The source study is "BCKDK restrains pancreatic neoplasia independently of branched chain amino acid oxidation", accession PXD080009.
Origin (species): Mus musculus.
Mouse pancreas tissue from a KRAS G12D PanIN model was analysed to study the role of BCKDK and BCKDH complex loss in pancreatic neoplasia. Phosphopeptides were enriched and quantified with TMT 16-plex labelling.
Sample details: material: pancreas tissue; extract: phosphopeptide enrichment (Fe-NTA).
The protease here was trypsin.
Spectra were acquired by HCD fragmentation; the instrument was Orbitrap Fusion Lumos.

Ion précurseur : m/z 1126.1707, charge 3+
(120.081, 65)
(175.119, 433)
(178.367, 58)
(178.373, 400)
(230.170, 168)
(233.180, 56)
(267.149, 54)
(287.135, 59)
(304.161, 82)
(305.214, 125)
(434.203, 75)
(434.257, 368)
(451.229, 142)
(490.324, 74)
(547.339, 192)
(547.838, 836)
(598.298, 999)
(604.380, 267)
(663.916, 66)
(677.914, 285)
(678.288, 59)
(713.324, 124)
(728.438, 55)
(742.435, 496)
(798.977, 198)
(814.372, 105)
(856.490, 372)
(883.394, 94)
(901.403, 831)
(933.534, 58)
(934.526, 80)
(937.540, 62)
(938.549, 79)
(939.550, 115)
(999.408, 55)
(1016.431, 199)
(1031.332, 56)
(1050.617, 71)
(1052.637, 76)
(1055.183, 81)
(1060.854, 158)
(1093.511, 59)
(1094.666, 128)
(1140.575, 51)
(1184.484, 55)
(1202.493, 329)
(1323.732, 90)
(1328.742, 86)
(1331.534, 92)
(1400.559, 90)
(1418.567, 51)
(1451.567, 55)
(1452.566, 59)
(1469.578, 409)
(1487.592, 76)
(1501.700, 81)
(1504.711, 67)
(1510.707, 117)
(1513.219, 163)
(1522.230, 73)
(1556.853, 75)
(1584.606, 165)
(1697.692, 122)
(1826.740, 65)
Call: (tmtpro)-ELK(tmtpro)DLFELDS(ph)S(ph)EGEDSTDFFER - 99%
Modifications: a TMTpro tag on the N-terminus, a TMTpro tag on K3, phosphorylation on S10 and phosphorylation on S11 | Elemental formula: C129[13C]14H218N28[15N]4O57P2 | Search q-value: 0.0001 | Organism: Mus musculus | Observed mass: 3375.490 Da | Residues whose order the peaks leave open: G13-E14
Fragment ions: imm F at 120.081, y1 at 175.119, y2-NH3 at 287.135, y2 at 304.161, tag ion at 305.214, y3-NH3 at 434.203, b1 at 434.257, y3 at 451.229, b3 2+ at 490.324, b2 at 547.339, b4 2+ at 547.838, y4 at 598.298, b5 2+ at 604.380, b6 2+ at 677.914, y5 at 713.324, b7 2+ at 742.435, b8 2+ at 798.977, y6 at 814.372, b9 2+ at 856.490, y7-H2O at 883.394, y7 at 901.403, y8-NH3 at 999.408, y8 at 1016.431, p-H3PO4 3+ at 1093.511, b4 at 1094.666, y10-H2O at 1184.484, y10 at 1202.493, y11 at 1331.534, y12-H3PO4 at 1400.559